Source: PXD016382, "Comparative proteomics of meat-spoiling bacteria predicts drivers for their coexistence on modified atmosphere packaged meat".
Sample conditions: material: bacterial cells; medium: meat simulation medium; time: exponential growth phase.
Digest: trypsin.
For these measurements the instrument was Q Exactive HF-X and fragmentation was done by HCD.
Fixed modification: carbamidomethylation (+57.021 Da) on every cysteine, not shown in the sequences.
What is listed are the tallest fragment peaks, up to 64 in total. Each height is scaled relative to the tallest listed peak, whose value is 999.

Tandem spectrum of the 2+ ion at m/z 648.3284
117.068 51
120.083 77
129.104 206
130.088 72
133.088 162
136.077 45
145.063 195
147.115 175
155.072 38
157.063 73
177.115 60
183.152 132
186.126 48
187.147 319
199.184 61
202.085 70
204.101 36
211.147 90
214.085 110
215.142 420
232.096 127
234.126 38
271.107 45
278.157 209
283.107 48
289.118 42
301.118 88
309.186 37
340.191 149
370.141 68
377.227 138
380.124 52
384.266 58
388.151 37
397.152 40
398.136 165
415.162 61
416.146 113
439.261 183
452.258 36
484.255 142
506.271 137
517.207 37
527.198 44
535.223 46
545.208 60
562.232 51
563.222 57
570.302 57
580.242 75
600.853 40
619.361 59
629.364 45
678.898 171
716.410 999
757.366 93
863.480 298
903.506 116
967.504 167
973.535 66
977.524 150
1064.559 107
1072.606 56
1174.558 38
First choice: SGSSNFPIEVMK (very high)
Modified residues: none
Theoretical neutral mass: 1294.6227 Da
Precursor mass error: +15.0 ppm
Cleavages seen: 10 of 11
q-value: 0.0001
Organism: Carnobacterium maltaromaticum
Neutral mass: 1294.642 Da
Order not shown by the fragments: S1-G2
Matched peaks: {"y_6": 716.410, "y_7": 863.480, "y_2": 278.157, "y_1-H2O": 129.104, "b_2": 145.063, "int PIEV": 439.261, "y_1": 147.115, "y_8": 977.524, "int PIE": 340.191, "y_3": 377.227, "y_4": 506.271, "int PI-CO": 183.152, "b_3": 232.096, "b_5-NH3": 416.146, "b_3-H2O": 214.085, "y_9": 1064.559, "int PI": 211.147, "b_4-H2O": 301.118, "F immonium": 120.083, "b_6": 580.242, "y_1-NH3": 130.088, "int SN": 202.085, "b_5-H2O": 415.162, "y_5": 619.361, "b_6-NH3": 563.222, "int PIEVM": 570.302, "a_2": 117.068, "b_6-H2O": 562.232, "int SSN-H2O": 271.107, "int SSN": 289.118, "a_3": 204.101}